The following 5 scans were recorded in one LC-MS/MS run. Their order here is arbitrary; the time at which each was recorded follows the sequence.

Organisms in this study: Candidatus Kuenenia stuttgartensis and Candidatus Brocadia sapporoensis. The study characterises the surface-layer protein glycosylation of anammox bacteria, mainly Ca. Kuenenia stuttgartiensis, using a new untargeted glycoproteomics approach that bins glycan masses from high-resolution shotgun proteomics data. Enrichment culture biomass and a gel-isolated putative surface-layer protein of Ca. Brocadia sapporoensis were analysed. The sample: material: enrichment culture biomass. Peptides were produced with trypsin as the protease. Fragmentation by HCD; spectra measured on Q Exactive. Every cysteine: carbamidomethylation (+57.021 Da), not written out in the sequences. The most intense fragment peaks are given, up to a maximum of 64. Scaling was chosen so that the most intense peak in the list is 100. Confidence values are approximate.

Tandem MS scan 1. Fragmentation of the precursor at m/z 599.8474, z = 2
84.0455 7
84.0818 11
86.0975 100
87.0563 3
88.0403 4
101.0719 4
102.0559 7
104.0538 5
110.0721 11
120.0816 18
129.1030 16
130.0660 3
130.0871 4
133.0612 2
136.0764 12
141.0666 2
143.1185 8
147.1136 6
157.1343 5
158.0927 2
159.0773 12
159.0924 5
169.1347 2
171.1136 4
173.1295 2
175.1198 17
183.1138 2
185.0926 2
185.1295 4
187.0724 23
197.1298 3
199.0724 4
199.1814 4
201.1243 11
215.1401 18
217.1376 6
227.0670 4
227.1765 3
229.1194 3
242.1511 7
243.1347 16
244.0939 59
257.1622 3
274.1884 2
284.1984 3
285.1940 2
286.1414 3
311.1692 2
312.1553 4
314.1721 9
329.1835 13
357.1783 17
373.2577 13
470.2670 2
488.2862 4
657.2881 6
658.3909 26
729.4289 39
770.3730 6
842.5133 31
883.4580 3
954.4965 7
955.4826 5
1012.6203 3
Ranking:
1) DAGLLAGLDVVR: 99%
Fragment matches: {"imm(L/I)": 86.0975, "a1": 88.0403, "internal GL-CO": 143.1185, "internal LA-CO": 157.1343, "y1-NH3": 158.0927, "a2": 159.0773, "internal GL": 171.1136, "y1": 175.1198, "internal LA": 185.1295, "b2": 187.0724, "internal LL-CO": 199.1814, "internal LD-CO": 201.1243, "internal LL": 227.1765, "internal LD": 229.1194, "internal AGL": 242.1511, "b3": 244.0939, "y2-NH3": 257.1622, "y2": 274.1884, "internal GLL": 284.1984, "internal GLD": 286.1414, "internal DVV": 314.1721, "a4": 329.1835, "b4": 357.1783, "y3": 373.2577, "b5": 470.2670, "y4": 488.2862, "y6": 658.3909, "y7": 729.4289, "y8": 842.5133, "y10": 1012.6203}
Eluted at 89.5 min

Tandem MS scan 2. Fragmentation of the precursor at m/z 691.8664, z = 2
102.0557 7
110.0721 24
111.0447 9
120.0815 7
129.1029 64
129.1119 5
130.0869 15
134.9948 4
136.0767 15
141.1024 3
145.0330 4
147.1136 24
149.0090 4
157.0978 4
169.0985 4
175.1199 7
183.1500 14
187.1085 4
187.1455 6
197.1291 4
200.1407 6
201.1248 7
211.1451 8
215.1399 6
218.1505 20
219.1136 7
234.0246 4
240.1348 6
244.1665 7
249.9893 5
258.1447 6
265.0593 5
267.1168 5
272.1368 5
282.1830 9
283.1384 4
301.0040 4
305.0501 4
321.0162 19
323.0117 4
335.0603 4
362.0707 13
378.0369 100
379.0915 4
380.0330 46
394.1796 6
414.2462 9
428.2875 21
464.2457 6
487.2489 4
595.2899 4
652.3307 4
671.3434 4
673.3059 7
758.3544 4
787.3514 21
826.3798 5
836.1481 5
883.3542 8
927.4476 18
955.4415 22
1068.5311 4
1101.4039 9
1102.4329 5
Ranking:
1) RDQLCNPAPLAK: 99%
Fragment matches: {"y1-H2O": 129.1029, "a1": 129.1119, "y1-NH3": 130.0869, "y1": 147.1136, "y2-H2O": 200.1407, "y2-NH3": 201.1248, "y2": 218.1505, "b2": 272.1368, "internal APL": 282.1830, "internal NPA": 283.1384, "b6^2": 394.1796, "y4": 428.2875, "b5": 673.3059, "b6": 787.3514, "a8": 927.4476, "b8": 955.4415}
Eluted at 28.4 min

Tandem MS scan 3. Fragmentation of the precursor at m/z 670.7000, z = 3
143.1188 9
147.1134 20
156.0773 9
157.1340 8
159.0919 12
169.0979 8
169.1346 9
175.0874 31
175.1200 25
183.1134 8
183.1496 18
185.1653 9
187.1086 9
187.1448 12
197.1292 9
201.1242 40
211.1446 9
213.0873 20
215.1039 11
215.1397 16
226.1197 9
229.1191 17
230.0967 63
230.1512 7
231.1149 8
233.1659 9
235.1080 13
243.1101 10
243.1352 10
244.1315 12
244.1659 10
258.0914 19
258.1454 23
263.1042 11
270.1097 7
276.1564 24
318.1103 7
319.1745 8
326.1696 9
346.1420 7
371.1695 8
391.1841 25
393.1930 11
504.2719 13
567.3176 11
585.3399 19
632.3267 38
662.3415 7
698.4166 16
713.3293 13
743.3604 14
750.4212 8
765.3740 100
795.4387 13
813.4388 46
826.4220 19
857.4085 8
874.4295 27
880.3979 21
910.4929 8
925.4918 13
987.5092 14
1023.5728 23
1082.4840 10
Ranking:
1) DLDKILDPLLNQGAIDEK: 99%
Fragment matches: {"y1": 147.1134, "a2": 201.1242, "b2": 229.1191, "y2-H2O": 258.1454, "y2": 276.1564, "internal LDP": 326.1696, "internal NQGA": 371.1695, "y3": 391.1841, "y4": 504.2719, "b5-H2O": 567.3176, "y6": 632.3267, "b6": 698.4166, "y7-NH3": 743.3604, "b7": 813.4388, "y8-NH3": 857.4085, "y8": 874.4295, "b8": 910.4929, "y9": 987.5092, "b9": 1023.5728}
Eluted at 99.0 min

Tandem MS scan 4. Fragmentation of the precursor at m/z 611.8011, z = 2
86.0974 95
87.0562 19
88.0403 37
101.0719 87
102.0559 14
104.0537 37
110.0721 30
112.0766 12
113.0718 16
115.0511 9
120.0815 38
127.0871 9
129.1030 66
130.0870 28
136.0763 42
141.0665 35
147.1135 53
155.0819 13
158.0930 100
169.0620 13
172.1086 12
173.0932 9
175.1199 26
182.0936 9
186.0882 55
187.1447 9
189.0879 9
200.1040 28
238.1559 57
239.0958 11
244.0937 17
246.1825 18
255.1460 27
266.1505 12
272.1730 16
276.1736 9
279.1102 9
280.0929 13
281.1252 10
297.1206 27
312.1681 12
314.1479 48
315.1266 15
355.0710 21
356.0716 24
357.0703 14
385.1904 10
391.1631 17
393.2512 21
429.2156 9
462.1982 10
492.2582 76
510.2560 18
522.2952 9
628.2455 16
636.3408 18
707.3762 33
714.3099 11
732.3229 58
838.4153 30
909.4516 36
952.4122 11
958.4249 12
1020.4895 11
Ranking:
1) NAQAMANEFVK: 99%
Fragment matches: {"a1": 87.0562, "imm(Q)": 101.0719, "imm(E)": 102.0559, "imm(M)": 104.0537, "imm(F)": 120.0815, "y1-H2O": 129.1030, "y1-NH3": 130.0870, "y1": 147.1135, "a2": 158.0930, "b2-NH3": 169.0620, "b2": 186.0882, "y2": 246.1825, "b3-NH3": 297.1206, "b3": 314.1479, "internal NEF": 391.1631, "y3": 393.2512, "internal ANEF": 462.1982, "y9-H2O^2": 510.2560, "y4": 522.2952, "y5": 636.3408, "y6": 707.3762, "y7": 838.4153, "y8": 909.4516, "y9-NH3": 1020.4895}
Eluted at 48.1 min

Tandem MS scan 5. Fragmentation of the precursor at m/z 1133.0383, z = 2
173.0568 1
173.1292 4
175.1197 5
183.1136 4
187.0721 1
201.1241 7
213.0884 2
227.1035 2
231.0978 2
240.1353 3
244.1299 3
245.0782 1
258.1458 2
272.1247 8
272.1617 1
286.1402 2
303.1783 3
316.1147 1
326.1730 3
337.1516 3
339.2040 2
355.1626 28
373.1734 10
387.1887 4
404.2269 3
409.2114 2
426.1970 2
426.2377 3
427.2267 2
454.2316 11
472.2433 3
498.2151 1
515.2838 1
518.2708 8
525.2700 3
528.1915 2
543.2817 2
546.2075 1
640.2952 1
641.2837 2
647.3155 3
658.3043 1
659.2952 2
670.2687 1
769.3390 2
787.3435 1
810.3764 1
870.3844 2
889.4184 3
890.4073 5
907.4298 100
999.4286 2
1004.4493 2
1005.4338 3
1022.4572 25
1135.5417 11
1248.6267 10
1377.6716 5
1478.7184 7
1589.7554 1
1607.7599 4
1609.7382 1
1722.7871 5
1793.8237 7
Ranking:
1) DGVTVADETELIDPYENTGAR: 99%
Fragment matches: {"b2": 173.0568, "internal VT-CO": 173.1292, "y1": 175.1197, "internal VT-H2O": 183.1136, "internal AD": 187.0721, "internal VT": 201.1241, "internal DP": 213.0884, "internal ET": 231.0978, "internal GVT-H2O": 240.1353, "a3": 244.1299, "internal DE": 245.0782, "internal GVT": 258.1458, "b3": 272.1247, "internal TVA": 272.1617, "internal VAD": 286.1402, "y3": 303.1783, "internal ADE": 316.1147, "internal IDP": 326.1730, "b4-H2O": 355.1626, "b4": 373.1734, "internal TVAD": 387.1887, "y4": 404.2269, "b5-H2O": 454.2316, "b5": 472.2433, "a6": 515.2838, "y5": 518.2708, "b6-H2O": 525.2700, "b6": 543.2817, "b7-H2O": 640.2952, "y6": 647.3155, "b7": 658.3043, "b8-H2O": 769.3390, "b8": 787.3435, "y7": 810.3764, "b9-H2O": 870.3844, "y8-H2O": 889.4184, "y8-NH3": 890.4073, "y8": 907.4298, "b10-H2O": 999.4286, "y9-H2O": 1004.4493, "y9-NH3": 1005.4338, "y9": 1022.4572, "y10": 1135.5417, "y11": 1248.6267, "y12": 1377.6716, "y13": 1478.7184, "y14-H2O": 1589.7554, "y14": 1607.7599, "y15": 1722.7871, "y16": 1793.8237}
Eluted at 90.6 min